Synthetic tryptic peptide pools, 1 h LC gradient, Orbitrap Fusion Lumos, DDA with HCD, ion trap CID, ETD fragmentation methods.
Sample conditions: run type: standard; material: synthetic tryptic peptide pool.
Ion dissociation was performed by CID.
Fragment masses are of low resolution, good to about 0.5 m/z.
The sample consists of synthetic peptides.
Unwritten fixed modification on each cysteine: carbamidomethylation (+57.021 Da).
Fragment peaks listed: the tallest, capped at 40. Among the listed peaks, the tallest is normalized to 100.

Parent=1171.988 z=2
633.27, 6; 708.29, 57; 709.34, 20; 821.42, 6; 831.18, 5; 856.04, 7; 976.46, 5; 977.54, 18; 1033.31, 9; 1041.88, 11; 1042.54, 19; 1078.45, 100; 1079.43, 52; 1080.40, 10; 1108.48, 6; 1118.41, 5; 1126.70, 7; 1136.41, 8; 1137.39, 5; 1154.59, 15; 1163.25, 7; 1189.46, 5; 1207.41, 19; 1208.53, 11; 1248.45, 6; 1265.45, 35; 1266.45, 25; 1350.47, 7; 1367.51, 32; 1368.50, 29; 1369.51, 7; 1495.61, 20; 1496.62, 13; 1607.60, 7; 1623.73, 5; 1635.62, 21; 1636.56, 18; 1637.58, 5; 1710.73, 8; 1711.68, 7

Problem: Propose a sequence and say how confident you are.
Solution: MEENESQKCEPCLPYSADR (confidence 99%)

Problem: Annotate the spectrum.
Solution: b5 633.27, y6 708.29, y6 M+1 709.34, y7 821.42, b7-NH3 831.18, y14++ 856.04, b8 976.46, y16++ 977.54, y17++ 1041.88, y9 1078.45, y9 M+1 1079.43, a9 1108.48, b9-H2O 1118.41, b9 1136.41, b9 M+1 1137.39, y10-H2O 1189.46, y10 1207.41, y10 M+1 1208.53, b10-NH3 1248.45, b10 1265.45, b10 M+1 1266.45, y11-NH3 1350.47, y11 1367.51, y11 M+1 1368.50, y12 1495.61, y12 M+1 1496.62, a13 1607.60, y13 1623.73, b13 1635.62, b13 M+1 1636.56, y14 1710.73, y14 M+1 1711.68

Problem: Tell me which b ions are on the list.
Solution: b5, b8, b9, b10 and b13.